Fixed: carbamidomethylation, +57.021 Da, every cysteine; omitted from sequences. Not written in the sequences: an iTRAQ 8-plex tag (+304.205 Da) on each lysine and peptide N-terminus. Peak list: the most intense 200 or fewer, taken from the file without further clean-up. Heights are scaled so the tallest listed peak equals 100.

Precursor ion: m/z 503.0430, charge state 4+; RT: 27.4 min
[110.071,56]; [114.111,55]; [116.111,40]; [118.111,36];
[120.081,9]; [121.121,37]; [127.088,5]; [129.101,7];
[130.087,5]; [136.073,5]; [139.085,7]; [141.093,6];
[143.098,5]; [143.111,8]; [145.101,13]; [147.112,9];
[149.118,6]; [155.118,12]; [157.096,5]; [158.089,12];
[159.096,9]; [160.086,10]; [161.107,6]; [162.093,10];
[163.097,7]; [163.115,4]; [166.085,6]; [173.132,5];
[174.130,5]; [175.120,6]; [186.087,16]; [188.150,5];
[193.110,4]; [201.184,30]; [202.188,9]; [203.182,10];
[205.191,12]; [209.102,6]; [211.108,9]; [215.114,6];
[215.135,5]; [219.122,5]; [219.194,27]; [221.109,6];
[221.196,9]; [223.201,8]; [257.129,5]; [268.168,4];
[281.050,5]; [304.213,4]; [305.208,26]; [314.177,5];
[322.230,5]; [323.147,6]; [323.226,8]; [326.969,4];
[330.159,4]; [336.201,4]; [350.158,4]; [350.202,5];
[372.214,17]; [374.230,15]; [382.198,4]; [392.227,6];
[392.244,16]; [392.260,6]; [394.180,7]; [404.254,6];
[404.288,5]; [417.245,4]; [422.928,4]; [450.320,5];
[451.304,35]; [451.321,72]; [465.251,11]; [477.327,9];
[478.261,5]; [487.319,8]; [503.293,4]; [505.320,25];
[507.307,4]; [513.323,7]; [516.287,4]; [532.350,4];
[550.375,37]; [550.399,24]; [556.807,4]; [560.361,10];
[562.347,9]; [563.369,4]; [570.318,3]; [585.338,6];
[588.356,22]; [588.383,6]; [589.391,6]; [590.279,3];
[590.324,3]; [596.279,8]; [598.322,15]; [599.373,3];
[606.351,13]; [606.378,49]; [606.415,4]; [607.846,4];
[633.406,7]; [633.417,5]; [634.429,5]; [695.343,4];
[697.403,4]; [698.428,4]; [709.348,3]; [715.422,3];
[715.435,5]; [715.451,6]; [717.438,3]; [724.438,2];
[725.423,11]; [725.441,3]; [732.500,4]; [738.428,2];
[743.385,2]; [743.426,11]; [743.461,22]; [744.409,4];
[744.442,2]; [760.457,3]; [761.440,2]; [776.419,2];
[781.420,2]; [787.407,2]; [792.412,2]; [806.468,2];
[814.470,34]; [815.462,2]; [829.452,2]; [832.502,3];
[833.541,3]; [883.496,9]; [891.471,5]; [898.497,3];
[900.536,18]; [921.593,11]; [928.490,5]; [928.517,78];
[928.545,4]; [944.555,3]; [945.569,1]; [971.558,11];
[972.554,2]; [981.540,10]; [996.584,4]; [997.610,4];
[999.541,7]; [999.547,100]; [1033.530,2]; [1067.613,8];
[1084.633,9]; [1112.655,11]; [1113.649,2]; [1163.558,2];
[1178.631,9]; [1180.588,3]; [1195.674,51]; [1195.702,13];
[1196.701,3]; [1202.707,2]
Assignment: SITHANALTVM(ox)VK
Probability: 99%
Close rivals: none found
Modifications: oxidation on M11; Molecular formula: C74[13C]14H153N23[15N]2O25S; Explained intensity: 50%; Cleavages seen: 10 of 12; Neutral mass: 2008.143 Da; Stretches of unproven order: T9-M11
Ions assigned: 451.321 is y1; 550.375 is y2; 1195.702 is y8; 392.244 is b1; 505.320 is b2; 606.378 is b3; 743.426 is b4; 372.214 is b4^2; 814.470 is b5; 928.517 is b6; 999.547 is b7; 1112.655 is b8; 833.541 is y5-CH4SO; 744.409 is y11-NH3^2; 487.319 is b2-H2O; 588.356 is b3-H2O; 725.423 is b4-H2O; 981.540 is b7-H2O; 1195.674 is b9-H2O; 477.327 is a2; 715.435 is a4; 971.558 is a7; 1084.633 is a8; 186.087 is int(AN); 209.102 is int(HA); 323.147 is int(HAN); 394.180 is int(HANA); 110.071 is Imm-H; 114.111 is tag reporter; 116.111 is tag reporter; 118.111 is tag reporter; 121.121 is tag reporter; 972.554 is a7 isotope; 1113.649 is b8 isotope; 1196.701 is y8 isotope

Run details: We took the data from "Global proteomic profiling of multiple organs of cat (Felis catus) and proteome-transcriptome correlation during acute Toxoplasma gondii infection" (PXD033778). The analysed material came from Felis catus. The sample: time: 7 days post-infection. Protein digestion was performed with trypsin. Source instrument: TripleTOF 5600.